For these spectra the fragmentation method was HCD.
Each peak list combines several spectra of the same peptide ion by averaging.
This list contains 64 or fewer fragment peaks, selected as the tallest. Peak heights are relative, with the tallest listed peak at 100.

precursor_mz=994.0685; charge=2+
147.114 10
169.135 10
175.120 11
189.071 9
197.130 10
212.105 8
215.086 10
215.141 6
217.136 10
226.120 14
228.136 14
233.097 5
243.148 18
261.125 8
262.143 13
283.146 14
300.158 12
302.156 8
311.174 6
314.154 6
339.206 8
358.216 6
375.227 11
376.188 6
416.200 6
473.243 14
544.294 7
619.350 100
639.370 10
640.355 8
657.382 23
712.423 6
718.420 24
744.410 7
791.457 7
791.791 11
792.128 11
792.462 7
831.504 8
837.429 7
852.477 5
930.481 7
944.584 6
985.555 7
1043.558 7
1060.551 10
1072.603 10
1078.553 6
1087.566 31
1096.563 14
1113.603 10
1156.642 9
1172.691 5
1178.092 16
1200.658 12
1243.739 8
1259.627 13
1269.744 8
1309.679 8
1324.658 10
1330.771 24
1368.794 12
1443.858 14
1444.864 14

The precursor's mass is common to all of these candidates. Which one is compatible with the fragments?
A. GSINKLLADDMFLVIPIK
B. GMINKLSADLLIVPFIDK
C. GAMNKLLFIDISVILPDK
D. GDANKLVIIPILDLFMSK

B, peptide GMINKLSADLLIVPFIDK. Matched b and y ions stand at 2 for A, 22 for B, 2 for C and 1 for D.

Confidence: 99%
Annotation:
y1: 147.114
y2: 262.143
y3: 375.227
y5: 619.350
y6: 718.420
y7: 831.504
y8: 944.584
y10: 1172.691
y11: 1243.739
y12: 1330.771
y13: 1443.858
b2: 189.071
b3: 302.156
b4: 416.200
b5: 544.294
b6: 657.382
b7: 744.410
b9: 930.481
b10: 1043.558
b11: 1156.642
b12: 1269.744
b13: 1368.794
b6-H2O: 639.370
b6-NH3: 640.355
precursor-NH3^2: 985.555
int. VP-CO: 169.135
int. VP: 197.130
int. IN: 228.136
int. NK: 243.148
int. ADL: 300.158
int. PFI: 358.216
int. FID: 376.188
int. PFID: 473.243
y13 13C: 1444.864